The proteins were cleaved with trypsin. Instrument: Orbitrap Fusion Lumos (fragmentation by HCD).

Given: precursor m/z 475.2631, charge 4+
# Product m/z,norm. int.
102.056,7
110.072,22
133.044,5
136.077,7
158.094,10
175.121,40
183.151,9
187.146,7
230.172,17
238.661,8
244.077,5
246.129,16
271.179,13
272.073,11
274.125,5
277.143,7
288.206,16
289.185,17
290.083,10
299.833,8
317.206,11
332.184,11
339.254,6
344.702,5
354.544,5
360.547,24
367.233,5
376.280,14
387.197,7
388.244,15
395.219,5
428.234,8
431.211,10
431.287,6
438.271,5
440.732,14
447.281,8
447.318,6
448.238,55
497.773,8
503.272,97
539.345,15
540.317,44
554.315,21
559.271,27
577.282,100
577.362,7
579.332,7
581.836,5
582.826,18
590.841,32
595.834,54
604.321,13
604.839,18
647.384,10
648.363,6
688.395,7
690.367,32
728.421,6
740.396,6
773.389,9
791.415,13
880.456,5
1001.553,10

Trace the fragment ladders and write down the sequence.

Precursor m/z 475.2631, charge 4+, neutral mass 1897.023 Da.

The y series is read from the C-terminus and starts from water plus a proton (19.018):
y1 175.121: +156.103 = R
y2 288.206: +113.085 = L/I
y3 448.238: +160.032 = C(+57.02)
y4 577.282: +129.044 = E
y5 690.367: +113.085 = L/I
y6 791.415: +101.048 = T
y8 1001.553: +210.138 = a gap, perhaps L/I + P
Taking the last y ion from MH+ leaves 896.48 = a stretch of undetermined residues

b ladder, starting at 1.007 for a proton, read from the N-terminus:
b1 317.206: +316.199 = S with the terminal +229.16
b2 388.244: +71.038 = A
b3 503.272: +115.028 = D
b4 604.321: +101.049 = T

Joining the ladders at b 604.321 and y 1001.553: 293.16 = a gap, perhaps H + R

That gives [TMT6plex]-SADT[293.16][210.138]TLEC[Carbamidomethyl]LR; these steps do not settle the rest. L stands for leucine or isoleucine, which have the same mass.

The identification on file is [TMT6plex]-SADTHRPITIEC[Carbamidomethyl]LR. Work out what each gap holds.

293.16 Da is HR, whose residues add up to 293.160.
210.138 Da is PI, whose residues add up to 210.137.
Its calculated mass is 1897.004 Da, and the precursor gives 1897.023.

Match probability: 99%
Fragment assignments:
* 102.056 = immonium E
* 110.072 = immonium H
* 133.044 = immonium C(cam)
* 158.094 = y1-17
* 175.121 = y1
* 230.172 = whole tag
* 246.129 = internal-C[Carbamidomethyl]L-28
* 271.179 = y2-17
* 272.073 = internal-EC[Carbamidomethyl]-18
* 274.125 = internal-C[Carbamidomethyl]L
* 288.206 = y2
* 290.083 = internal-EC[Carbamidomethyl]
* 299.833 = b6^3
* 317.206 = b1
* 332.184 = b7^3
* 388.244 = b2
* 395.219 = internal-THR
* 431.211 = y3-17
* 440.732 = b6-17^2
* 448.238 = y3
* 497.773 = b7^2
* 503.272 = b3
* 554.315 = b8^2
* 559.271 = y4-18
* 577.282 = y4
* 579.332 = y9^2
* 595.834 = b9-18^2
* 604.321 = b4
* 604.839 = b9^2
* 690.367 = y5
* 791.415 = y6
* 880.456 = b6-17
* 1001.553 = y8